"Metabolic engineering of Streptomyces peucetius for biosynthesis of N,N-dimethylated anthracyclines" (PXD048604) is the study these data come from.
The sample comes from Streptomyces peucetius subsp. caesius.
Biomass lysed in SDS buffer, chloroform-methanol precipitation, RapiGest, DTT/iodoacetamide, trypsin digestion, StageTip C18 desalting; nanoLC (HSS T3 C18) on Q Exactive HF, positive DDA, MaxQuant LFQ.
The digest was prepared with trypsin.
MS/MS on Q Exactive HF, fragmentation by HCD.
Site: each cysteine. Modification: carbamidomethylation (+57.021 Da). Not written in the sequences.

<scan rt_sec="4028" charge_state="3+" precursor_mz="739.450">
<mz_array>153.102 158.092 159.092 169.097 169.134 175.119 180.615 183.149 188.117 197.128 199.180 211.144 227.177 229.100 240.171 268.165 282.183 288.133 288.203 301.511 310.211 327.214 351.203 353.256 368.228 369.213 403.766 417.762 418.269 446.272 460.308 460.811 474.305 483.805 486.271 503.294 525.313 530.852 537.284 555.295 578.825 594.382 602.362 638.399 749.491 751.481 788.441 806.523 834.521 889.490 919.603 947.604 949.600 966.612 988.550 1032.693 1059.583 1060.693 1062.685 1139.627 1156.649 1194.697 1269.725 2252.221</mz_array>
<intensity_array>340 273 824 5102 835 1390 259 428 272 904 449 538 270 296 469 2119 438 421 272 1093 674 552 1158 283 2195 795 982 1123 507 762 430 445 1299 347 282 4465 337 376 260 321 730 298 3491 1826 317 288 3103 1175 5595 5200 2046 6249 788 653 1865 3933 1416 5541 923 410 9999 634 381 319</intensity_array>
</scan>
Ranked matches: {"LGRPTLPVLLPAVTWVGSALR": "secure, 99%"}
Modified residues: none; Calculated monoisotopic mass: 2215.3205 Da; Cleavages seen: 16 of 20; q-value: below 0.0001; From protein: NAD-dependent epimerase/dehydratase family protein (OGH68_20755, A0ABY6ICS0); Observed mass: 2215.328 Da; Residues whose order the peaks leave open: L1-R3, P4-T5, S18-A19
Identified fragments:
153.10 b2-H2O
158.09 y1-NH3
159.09 imm W
169.10 PA internal
169.13 PV-CO internal
175.12 y1
183.15 LP-CO internal
197.13 PV internal
199.18 LL-CO internal
211.14 LP internal
227.18 LL internal
268.17 PAV internal
282.18 LPA internal
288.13 TW internal
288.20 y2
310.21 LPV internal
327.21 b3
368.23 b7^2
369.21 PAVT internal
417.76 b8^2
446.27 y4
474.31 b9^2
486.27 y5-NH3
503.29 y5
525.31 b5
530.85 b10^2
555.30 PAVTW internal
578.83 y11^2
602.36 y6
638.40 b6
788.44 y7
806.52 a8
834.52 b8
889.49 y8
919.60 a9
947.60 b9
988.55 y9
1032.69 a10
1059.58 y10
1060.69 b10
1139.63 y11-NH3
1156.65 y11
1269.73 y12